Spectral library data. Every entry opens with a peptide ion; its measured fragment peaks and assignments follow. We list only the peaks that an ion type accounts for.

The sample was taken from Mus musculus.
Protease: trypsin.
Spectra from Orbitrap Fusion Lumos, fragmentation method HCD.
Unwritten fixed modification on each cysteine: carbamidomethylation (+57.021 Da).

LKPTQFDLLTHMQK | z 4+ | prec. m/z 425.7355
BEGIN PEAKS
(120.080 78.45) <Imm-F>
(129.101 100.00) <y1-H2O>
(130.085 12.84) <y1-NH3>
(147.112 16.03) <y1>
(225.157 4.90) <b2-NH3>
(242.186 13.09) <b2>
(257.163 5.77) <y2-H2O>
(258.144 11.20) <y2-NH3>
(272.138 9.23) <y4^2>
(275.171 12.03) <y2>
(309.155 11.98) <int PTQ-H2O>
(322.662 9.43) <y5^2>
(327.165 15.06) <int PTQ>
(334.188 3.99) <int LTH-H2O>
(352.196 6.18) <int LTH>
(370.154 13.69) <int THM>
(376.189 6.31) <int FDL>
(379.205 9.43) <y6^2>
(397.165 5.40) <int HMQ>
(406.211 30.41) <y3>
(435.744 6.39) <y7^2>
(455.257 6.80) <int KPTQ>
(493.261 7.73) <y8^2>
(498.214 7.07) <int THMQ>
(526.243 4.52) <y4-NH3>
(543.271 27.45) <y4>
(551.316 3.98) <b5-NH3>
(568.338 3.70) <b5>
(589.264 9.84) <int PTQFD>
(622.317 6.56) <y10-NH3^2>
(626.312 4.28) <y5-H2O>
(644.320 61.77) <y5>
(757.405 41.48) <y6>
(813.411 4.39) <b7-NH3>
(830.442 5.56) <b7>
(870.494 12.55) <y7>
(985.517 7.94) <y8>
END PEAKS
Conf.: 0.99